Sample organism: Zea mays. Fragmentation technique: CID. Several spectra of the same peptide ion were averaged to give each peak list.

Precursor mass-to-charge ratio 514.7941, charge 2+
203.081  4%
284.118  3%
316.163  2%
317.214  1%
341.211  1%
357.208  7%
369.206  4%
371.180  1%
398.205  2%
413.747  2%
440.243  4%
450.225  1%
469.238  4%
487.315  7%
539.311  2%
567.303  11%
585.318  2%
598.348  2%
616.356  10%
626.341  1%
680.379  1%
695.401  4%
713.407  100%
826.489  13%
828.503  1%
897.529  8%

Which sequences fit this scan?
MAIPEGLAVK, near certain

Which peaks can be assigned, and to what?
203.081 (b2) | 284.118 (int(PEG)) | 316.163 (b3) | 317.214 (y3) | 341.211 (int(GLAV)) | 357.208 (y7++) | 413.747 (y8++) | 487.315 (y5) | 567.303 (int(PEGLAV)) | 598.348 (y6-H2O) | 616.356 (y6) | 695.401 (y7-H2O) | 713.407 (y7) | 826.489 (y8) | 897.529 (y9)

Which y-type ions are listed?
y3, y5, y6, y7, y8 and y9.